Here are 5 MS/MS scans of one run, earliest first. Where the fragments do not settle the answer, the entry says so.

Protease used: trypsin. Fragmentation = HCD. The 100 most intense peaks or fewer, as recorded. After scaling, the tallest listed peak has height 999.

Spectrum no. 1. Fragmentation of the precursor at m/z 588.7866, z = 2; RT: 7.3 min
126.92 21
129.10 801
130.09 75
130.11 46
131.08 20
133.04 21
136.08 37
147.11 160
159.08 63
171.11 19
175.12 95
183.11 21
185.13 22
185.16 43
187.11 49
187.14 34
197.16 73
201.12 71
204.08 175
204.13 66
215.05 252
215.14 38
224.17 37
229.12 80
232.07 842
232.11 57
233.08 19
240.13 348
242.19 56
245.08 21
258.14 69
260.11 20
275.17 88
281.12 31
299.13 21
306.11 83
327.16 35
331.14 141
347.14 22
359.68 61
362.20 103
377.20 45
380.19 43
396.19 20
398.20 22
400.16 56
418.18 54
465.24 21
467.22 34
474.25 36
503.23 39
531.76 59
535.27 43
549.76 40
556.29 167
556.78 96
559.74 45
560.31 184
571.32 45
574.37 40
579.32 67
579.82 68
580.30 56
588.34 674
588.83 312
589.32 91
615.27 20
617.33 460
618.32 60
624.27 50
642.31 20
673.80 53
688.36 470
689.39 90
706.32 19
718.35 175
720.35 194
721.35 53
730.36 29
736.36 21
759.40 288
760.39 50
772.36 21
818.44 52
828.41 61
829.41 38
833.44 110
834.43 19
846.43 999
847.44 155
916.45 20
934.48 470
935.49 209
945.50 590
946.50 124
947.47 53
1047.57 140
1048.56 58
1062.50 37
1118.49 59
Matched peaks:
mz,ion
147.11,y1 +K
204.13,y2 +G
275.17,y3 +A
362.20,y4 +S
560.31,y6 +PT
617.33,y7 +G
688.36,y8 +A
759.40,y9 +A
846.43,y10 +S
945.50,y11 +V
232.07,b2 +AC[+57.0215]
331.14,b3 +V
418.18,b4 +S
129.10,y1-H2O
130.09,y1-NH3
187.11,y2-NH3
258.14,y3-NH3
828.41,y10-H2O
829.41,y10-NH3
400.16,b4-H2O
204.08,a2
131.08,int(SA-CO)
159.08,int(SA)
232.11,int(C[+57.0215]V-CO)
260.11,int(C[+57.0215]V)
327.16,int(AGPT)
347.14,int(C[+57.0215]VS)
133.04,imm C(cam)
130.11,y1-H2O isotope
233.08,b2 isotope
847.44,y10 isotope
946.50,y11 isotope
Peptide: AC[+57.0215]VSAAGPTSAGK
Match confidence: leaning

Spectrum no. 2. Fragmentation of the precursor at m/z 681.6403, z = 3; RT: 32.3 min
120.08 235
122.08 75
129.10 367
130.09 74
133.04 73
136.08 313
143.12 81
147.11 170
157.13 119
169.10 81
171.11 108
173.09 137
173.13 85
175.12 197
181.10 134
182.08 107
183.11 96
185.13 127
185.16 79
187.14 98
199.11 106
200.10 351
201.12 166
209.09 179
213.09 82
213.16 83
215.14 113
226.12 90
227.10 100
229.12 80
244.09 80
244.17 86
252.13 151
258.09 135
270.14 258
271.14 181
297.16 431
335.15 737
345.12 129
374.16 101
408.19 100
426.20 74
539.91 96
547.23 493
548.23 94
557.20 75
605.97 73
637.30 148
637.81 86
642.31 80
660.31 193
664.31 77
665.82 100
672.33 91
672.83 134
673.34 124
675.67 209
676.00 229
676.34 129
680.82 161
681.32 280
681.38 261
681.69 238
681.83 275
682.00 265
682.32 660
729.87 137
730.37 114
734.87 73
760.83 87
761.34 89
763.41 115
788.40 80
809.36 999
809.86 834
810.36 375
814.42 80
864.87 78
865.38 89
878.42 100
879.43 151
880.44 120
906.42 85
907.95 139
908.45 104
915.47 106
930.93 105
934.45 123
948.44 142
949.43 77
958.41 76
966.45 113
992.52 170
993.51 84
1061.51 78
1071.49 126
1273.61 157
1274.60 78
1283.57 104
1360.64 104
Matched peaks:
mz,ion
175.12,y1 +R
335.15,y2 +C[+57.0215]
547.23,y4 +PD
660.31,y5 +L
788.40,y6 +K
948.44,y7 +C[+57.0215]
1061.51,y8 +I
1273.61,y10 +PD
637.30,y10²⁺
1360.64,y11 +S
760.83,y12²⁺ +C[+57.0215]
809.36,y13²⁺ +P
227.10,b2 +EP
426.20,b4 +AQ
642.31,y5-H2O
864.87,y14-NH3²⁺
209.09,b2-H2O
408.19,b4-H2O
199.11,a2
270.14,a3
297.16,int(PAQ)
345.12,int(PC[+57.0215]S)
557.20,int(PC[+57.0215]SPD)
133.04,imm C(cam)
548.23,y4 isotope
637.81,y10²⁺ isotope
809.86,y13²⁺ isotope
810.36,y13²⁺ 2nd isotope
865.38,y14-NH3²⁺ isotope
Peptide: EPAQPC[+57.0215]SPDIC[+57.0215]KLPDC[+57.0215]R
Match confidence: confident
Calculated monoisotopic mass: 2041.9020 Da
Error: -1.4 ppm
Peptide ends: one end was not made by the enzyme
Residues whose order the peaks leave open: E1-P2, A3-Q4, P8-D9, P14-D15

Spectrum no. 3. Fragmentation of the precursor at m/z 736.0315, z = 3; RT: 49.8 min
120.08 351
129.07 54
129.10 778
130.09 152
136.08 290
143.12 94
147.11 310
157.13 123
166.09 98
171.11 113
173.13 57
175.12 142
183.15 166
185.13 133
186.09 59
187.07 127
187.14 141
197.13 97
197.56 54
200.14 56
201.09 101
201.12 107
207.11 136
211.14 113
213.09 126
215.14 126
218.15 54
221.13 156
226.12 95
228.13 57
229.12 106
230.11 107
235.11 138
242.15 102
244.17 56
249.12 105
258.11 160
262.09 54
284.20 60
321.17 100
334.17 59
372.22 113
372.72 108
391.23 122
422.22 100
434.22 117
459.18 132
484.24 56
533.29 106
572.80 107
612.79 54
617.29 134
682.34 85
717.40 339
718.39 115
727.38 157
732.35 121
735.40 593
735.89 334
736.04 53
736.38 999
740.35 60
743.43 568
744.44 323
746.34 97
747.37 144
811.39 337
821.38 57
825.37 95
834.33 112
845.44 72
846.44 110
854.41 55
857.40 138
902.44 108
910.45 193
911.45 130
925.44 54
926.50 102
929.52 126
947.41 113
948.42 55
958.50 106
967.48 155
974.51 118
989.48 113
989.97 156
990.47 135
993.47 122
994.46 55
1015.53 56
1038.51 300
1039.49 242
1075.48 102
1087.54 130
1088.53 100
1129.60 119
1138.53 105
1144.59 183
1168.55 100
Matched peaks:
mz,ion
147.11,y1 +K
321.17,y3 +SS
422.22,y4 +T
682.34,y6 +M[+15.9949]L
811.39,y7 +E
910.45,y8 +V
215.14,b2 +IT
740.35,b7
967.48,b9 +IN
484.24,b9²⁺
1038.51,b10 +A
612.79,b12²⁺ +EG
129.10,y1-H2O
130.09,y1-NH3
974.51,y10-CH4SO
197.13,b2-H2O
187.14,a2
244.17,a3
911.45,y8 isotope
Peptide: ITGTHTEINAEGAVEM[+15.9949]LTSSK selected as M+1
Match confidence: confident
Calculated monoisotopic mass: 2204.0631 Da
Organism: Stylophora pistillata
Residues whose order the peaks leave open: I1-T2, G3-E7, I8-N9, E11-G12, M16-L17

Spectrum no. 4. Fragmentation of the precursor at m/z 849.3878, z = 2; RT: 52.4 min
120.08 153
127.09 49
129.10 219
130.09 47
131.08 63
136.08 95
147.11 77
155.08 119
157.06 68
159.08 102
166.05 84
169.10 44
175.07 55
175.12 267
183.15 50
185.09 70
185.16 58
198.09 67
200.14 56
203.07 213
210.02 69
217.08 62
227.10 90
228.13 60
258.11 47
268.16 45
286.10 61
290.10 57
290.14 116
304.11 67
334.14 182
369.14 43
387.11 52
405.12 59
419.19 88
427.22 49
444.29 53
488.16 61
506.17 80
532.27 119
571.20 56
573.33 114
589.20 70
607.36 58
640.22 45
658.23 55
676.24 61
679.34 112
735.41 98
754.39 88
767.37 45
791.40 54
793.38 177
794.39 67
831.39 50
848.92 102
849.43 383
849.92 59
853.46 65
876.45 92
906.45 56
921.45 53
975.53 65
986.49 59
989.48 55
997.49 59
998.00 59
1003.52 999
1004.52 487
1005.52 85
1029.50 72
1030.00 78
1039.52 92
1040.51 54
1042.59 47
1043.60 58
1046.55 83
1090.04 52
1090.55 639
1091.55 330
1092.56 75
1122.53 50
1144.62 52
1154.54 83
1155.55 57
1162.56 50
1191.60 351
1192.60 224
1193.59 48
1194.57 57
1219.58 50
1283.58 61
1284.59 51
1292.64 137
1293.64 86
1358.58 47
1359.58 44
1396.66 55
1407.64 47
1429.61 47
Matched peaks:
mz,ion
175.12,y1 +R
290.14,y2 +D
419.19,y3 +E
532.27,y4 +L
679.34,y5 +F
793.38,y6 +N
1003.52,y8 +PI
1090.55,y9 +S
1191.60,y10 +T
1292.64,y11 +T
203.07,b2 +SD
290.10,b3 +S
506.17,b5 +DT
986.49,y8-NH3
387.11,b4-H2O
488.16,b5-H2O
589.20,b6-H2O
676.24,b7-H2O
175.07,a2
185.09,int(SP)
200.14,int(IN-CO)
217.08,int(DT)
228.13,int(IN)
286.10,int(SDT-H2O)
304.11,int(SDT)
120.08,imm F
794.39,y6 isotope
1004.52,y8 isotope
1005.52,y8 2nd isotope
1091.55,y9 isotope
1092.56,y9 2nd isotope
1192.60,y10 isotope
1193.59,y10 2nd isotope
1293.64,y11 isotope
Peptide: SDSDTTSPINFLEDR selected as M+1
Match confidence: confident
Calculated monoisotopic mass: 1695.7588 Da
Residues whose order the peaks leave open: S1-D2, P8-I9

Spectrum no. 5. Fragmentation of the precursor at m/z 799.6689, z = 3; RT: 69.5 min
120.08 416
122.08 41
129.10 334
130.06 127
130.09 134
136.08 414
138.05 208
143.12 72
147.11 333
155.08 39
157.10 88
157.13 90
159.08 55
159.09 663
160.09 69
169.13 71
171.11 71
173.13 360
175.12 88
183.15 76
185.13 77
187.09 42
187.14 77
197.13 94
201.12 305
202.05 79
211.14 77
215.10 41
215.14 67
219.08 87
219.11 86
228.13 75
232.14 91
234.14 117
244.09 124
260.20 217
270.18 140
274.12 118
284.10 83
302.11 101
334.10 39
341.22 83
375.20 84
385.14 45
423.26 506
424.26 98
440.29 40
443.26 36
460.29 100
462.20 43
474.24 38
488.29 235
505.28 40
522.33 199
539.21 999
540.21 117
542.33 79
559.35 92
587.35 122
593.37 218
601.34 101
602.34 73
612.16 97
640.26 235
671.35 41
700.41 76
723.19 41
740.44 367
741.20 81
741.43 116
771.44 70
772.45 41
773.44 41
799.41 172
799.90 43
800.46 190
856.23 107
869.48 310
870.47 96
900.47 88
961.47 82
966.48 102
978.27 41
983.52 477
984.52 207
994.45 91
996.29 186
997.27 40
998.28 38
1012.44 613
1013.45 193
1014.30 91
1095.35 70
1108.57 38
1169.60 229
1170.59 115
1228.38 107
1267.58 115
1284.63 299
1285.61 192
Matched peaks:
mz,ion
147.11,y1 +K
260.20,y2 +L
423.26,y3 +Y
522.33,y4 +V
593.37,y5 +A
740.44,y6 +F
869.48,y7 +E
983.52,y8 +N
1169.60,y9 +W
1284.63,y10 +D
219.08,b2 +AM[+15.9949]
334.10,b3 +D
612.16,b5 +M[+31.9898]D
741.20,b6 +E
856.23,b7 +D
1014.30,b9 +GT
1228.38,b11 +VD
129.10,y1-H2O
130.09,y1-NH3
966.48,y8-NH3
1267.58,y10-NH3
155.08,b2-CH4SO
723.19,b6-H2O
996.29,b9-H2O
1095.35,b10-H2O
143.12,int(AV-CO)
159.08,int(GT)
171.11,int(AV)
173.13,int(TV-CO)
201.12,int(TV)
215.10,int(VD)
219.11,int(FA)
244.09,int(NE)
274.12,int(DW-CO)
302.11,int(DW)
462.20,int(NEFA)
120.08,imm F
136.08,imm Y
159.09,imm W
160.09,imm W isotope
424.26,y3 isotope
984.52,y8 isotope
Peptide: AM[+15.9949]DM[+31.9898]DEDGTVDWNEFAVYLK
Match confidence: fairly confident
Calculated monoisotopic mass: 2395.9824 Da
Error: +1.0 ppm
Residues whose order the peaks leave open: A1-M2, M4-D5, G8-T9